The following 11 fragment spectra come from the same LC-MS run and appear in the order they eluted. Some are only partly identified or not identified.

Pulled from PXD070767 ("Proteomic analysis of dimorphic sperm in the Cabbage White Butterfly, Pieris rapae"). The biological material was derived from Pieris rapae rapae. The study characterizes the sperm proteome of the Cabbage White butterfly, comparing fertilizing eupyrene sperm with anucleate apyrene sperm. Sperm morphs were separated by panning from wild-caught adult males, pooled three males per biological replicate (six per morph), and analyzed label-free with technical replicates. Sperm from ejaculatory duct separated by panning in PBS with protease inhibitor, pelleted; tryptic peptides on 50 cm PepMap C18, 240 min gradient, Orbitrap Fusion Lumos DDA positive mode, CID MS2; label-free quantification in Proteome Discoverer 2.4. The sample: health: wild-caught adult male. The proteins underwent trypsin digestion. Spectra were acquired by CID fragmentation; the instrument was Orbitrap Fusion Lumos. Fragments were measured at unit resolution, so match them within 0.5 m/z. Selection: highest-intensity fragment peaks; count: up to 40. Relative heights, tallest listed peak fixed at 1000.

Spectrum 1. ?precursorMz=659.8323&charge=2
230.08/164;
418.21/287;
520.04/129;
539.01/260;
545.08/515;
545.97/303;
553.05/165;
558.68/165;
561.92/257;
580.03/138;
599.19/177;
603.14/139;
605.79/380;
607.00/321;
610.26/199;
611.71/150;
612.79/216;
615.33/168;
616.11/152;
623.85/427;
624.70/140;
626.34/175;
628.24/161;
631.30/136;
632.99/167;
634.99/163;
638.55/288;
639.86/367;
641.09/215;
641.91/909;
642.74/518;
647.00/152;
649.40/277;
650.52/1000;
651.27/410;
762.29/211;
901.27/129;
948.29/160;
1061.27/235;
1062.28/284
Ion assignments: nothing assigned
Call: no reliable match
Precursor neutral mass: 1317.650 Da

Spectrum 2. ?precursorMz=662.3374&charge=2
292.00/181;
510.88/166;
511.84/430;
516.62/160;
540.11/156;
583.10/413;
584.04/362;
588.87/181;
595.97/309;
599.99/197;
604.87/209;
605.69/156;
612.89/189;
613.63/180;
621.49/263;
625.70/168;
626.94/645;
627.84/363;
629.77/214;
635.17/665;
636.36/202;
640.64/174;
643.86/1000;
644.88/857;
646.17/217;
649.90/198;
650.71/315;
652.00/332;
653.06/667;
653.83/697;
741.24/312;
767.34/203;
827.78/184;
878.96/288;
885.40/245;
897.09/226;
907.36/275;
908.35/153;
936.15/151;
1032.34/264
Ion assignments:
ion	m/z
y5	583.10
y8	885.40
y9	1032.34
y9^2	516.62
b2	292.00
b4	540.11
b6	741.24
precursor-H2O^2	653.06
Call: [Carbamidomethyl]-AYFTNSPPITR, probability 55%; or something else, probability 45%
Precursor neutral mass: 1322.660 Da

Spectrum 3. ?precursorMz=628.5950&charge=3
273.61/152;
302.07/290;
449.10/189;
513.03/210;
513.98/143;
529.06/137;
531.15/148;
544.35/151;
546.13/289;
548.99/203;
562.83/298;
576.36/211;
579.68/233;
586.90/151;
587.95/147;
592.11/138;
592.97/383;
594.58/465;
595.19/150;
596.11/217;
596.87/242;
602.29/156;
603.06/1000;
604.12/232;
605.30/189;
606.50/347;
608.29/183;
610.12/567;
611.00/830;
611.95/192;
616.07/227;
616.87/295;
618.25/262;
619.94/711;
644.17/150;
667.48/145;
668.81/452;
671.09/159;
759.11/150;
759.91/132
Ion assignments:
ion	m/z
y3	449.10
y4	546.13
y5	603.06
y10^2	619.94
b4	531.15
b5	644.17
b6	759.11
b11^2	668.81
y5 iso1	604.12
Call: EQC[Carbamidomethyl]ILDSC[Carbamidomethyl]C[Carbamidomethyl]IGPNC[Carbamidomethyl]R selected as M+2, probability 80%; or something else, probability 20%
Precursor neutral mass: 1882.763 Da (M+2 peak)

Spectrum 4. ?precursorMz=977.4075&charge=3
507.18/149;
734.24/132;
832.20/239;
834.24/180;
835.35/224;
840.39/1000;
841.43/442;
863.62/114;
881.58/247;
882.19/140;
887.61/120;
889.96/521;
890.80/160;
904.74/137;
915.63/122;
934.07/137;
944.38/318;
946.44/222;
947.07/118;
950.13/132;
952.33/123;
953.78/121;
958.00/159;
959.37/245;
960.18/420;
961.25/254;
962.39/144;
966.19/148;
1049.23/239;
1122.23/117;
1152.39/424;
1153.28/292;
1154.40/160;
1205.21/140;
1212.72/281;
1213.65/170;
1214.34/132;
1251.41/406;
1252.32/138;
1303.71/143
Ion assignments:
ion	m/z
y4	507.18
y6	734.24
y9	1152.39
y15^2	904.74
y17^2	1049.23
y20^2	1214.34
b7	834.24
b9	1122.23
b15^2	889.96
b20^2	1212.72
b14^2 or y14^2	840.39
b10 or y10	1251.41
y9 iso1	1153.28
Call: IDC[Carbamidomethyl]N[Deamidated]GC[Carbamidomethyl]LC[Carbamidomethyl]QESNNLVC[Carbamidomethyl]EENLC[Carbamidomethyl]LSK, probability 75%; or something else, probability 25%
Precursor neutral mass: 2929.201 Da

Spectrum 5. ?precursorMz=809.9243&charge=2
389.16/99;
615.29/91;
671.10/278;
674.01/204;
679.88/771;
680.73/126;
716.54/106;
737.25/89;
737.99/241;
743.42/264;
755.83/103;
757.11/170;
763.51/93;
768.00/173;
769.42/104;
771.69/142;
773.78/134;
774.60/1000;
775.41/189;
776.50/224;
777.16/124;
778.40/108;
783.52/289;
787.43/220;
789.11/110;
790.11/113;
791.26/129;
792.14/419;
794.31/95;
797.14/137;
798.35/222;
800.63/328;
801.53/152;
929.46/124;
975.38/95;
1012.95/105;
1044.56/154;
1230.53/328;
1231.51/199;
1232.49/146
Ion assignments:
ion	m/z
y5	615.29
y6	743.42
y8	929.46
y9	1044.56
y11	1230.53
y12^2	679.88
b3	389.16
b7	777.16
precursor-H2O^2	800.63
y11 iso1	1231.51
Call: FIQN[Deamidated]ADSVQEVVLR, probability 95%
Protein match: Uncharacterized protein (PMACD_LOCUS12394, A0A821VWA8)
Residues: 156-169
Precursor neutral mass: 1617.834 Da
Order taken from the database: F1-I2, N4-A5, E10-R14

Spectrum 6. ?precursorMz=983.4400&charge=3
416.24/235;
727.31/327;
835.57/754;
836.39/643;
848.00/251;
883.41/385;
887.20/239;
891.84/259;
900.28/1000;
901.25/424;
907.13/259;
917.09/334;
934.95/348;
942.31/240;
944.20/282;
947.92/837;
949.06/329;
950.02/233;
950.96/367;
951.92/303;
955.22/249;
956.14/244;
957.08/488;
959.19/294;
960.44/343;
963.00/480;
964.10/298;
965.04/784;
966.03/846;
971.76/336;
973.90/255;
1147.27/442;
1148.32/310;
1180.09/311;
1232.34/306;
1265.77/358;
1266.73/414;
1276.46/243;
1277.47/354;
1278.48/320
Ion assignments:
ion	m/z
y4	416.24
y7	727.31
y9	957.08
y11	1232.34
y15^2	835.57
y16^2	900.28
y21^2	1180.09
b10	1147.27
b11	1276.46
b22^2	1265.77
y16-NH3^2 or y16-H2O^2	891.84
b10 iso1	1148.32
Call: TC[Carbamidomethyl]VNIEC[Carbamidomethyl]NGVEPLEVC[Carbamidomethyl]DDDPN[Deamidated]VGIAR selected as M+2, probability 60%; or TC[Carbamidomethyl]VNIEC[Carbamidomethyl]N[Deamidated]GVEPLEVC[Carbamidomethyl]DDDPNVGIAR selected as M+2, probability 10%; or TC[Carbamidomethyl]VNIEC[Carbamidomethyl]NGVEPLEVC[Carbamidomethyl]DDDPNVGIAR selected as M+3, probability 5%; or something else, probability 25%
A deamidated peptide is hard to tell from a heavier isotope of the unmodified one.
Precursor neutral mass: 2947.298 Da (M+2 peak)

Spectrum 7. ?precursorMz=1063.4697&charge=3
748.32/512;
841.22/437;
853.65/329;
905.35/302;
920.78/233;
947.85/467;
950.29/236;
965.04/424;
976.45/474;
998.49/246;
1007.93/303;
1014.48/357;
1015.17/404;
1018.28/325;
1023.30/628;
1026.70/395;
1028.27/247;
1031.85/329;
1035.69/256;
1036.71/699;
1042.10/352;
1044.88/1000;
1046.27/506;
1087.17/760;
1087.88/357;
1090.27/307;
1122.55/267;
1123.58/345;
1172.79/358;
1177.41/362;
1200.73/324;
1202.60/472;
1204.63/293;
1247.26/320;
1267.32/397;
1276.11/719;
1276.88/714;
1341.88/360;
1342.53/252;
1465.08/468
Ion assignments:
ion	m/z
y16^2	748.32
y18^2	841.22
y21^2	1007.93
y23^2	1087.17
y24^2	1122.55
y25^2	1202.60
y26^2	1276.11
y27^2	1341.88
b25^2	1267.32
b27-H2O^2 or b27-NH3^2	1342.53
Call: FIASSMFC[Carbamidomethyl]AGTMTTGEGAC[Carbamidomethyl]DHDAGGPAVLAGK selected as M+1, probability 90%
Precursor neutral mass: 3187.387 Da (M+1 peak)
Order taken from the database: F1-S5, G10-T11, M12-T14, G15-E16, G17-G25, P26-K32

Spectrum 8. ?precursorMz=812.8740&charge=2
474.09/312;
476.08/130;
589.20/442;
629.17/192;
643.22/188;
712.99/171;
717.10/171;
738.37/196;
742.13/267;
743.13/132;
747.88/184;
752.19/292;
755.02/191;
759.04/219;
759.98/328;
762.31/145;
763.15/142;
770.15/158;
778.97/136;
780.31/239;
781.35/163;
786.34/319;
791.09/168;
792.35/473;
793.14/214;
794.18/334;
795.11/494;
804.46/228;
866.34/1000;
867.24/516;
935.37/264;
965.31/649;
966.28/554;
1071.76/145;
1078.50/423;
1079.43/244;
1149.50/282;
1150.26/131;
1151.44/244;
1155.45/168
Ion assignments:
ion	m/z
y3	474.09
y4	589.20
y5	752.19
y6	866.34
y7	965.31
y8	1078.50
y9	1149.50
b4	476.08
b10	1151.44
b6-NH3	643.22
b7-NH3	742.13
b7-NH3 iso1	743.13
y6 iso1	867.24
y8 iso1	1079.43
Call: MN[Deamidated]NDALVNYDWLR, probability 60%; or MNN[Deamidated]DALVNYDWLR, probability 25%
Precursor neutral mass: 1623.733 Da

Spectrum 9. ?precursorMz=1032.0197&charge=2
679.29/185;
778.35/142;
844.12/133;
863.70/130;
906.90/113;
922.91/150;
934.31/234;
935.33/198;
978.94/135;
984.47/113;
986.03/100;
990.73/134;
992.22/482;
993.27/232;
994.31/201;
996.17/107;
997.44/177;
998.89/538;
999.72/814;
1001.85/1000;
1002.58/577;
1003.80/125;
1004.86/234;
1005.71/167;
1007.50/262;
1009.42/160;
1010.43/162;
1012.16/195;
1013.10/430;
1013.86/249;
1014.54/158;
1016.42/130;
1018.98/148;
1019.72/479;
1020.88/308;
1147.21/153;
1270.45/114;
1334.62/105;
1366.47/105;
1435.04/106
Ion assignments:
ion	m/z
y6	679.29
y7	778.35
y9	934.31
y10-NH3	1016.42
b14-NH3	1366.47
Call: GMALNLEADNVGVVVFGNDK selected as M+1, probability 35%; or something else, probability 65%
Precursor neutral mass: 2062.025 Da (M+1 peak)

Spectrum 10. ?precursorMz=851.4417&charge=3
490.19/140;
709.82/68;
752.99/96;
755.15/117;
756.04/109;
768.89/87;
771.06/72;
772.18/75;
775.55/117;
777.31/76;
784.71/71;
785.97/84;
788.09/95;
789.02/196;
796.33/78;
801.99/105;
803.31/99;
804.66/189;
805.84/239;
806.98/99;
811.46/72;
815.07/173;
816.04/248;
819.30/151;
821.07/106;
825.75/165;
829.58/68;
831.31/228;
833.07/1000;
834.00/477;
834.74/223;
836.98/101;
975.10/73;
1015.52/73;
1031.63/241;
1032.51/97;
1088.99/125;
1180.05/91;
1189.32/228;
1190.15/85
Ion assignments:
ion	m/z
y4	490.19
y9	1015.52
b13^2	768.89
b14^2	804.66
b17^2	975.10
b18^2	1031.63
b21^2	1189.32
b21-H2O^2	1180.05
b19^2 or y19-H2O^2	1088.99
Call: KNNNYALDEFTLIAQNVLDTVR selected as M+1, probability 70%; or something else, probability 30%
Precursor neutral mass: 2551.303 Da (M+1 peak)

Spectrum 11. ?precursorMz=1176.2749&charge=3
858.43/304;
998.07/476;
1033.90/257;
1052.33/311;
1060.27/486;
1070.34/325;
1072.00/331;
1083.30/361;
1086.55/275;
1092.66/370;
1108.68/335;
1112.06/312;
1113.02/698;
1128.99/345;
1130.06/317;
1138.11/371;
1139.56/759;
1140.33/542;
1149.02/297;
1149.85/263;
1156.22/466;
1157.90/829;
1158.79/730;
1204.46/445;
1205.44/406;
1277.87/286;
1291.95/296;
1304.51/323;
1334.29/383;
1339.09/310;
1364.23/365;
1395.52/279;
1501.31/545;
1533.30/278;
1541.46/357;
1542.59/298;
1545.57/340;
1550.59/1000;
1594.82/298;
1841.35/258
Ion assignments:
ion	m/z
y7	858.43
y9	1060.27
y11	1204.46
y25^2	1339.09
y26^2	1395.52
y28^2	1501.31
b15	1594.82
b21^2	1112.06
b30^2	1545.57
b12-H2O	1277.87
y11 iso1	1205.44
Call: IQSVPLVIGQFLEAVDQNTGIVGSTTGSNYYVR selected as M+1, probability 20%; or IQSVPLVIGQFLEAVDQN[Deamidated]TGIVGSTTGSNYYVR, probability 15%; or IQSVPLVIGQFLEAVDQNTGIVGSTTGSN[Deamidated]YYVR, probability 10%; or IQSVPLVIGQFLEAVDQ[Deamidated]NTGIVGSTTGSNYYVR, probability 5%; or something else, probability 50%
Precursor neutral mass: 3525.803 Da (M+1 peak)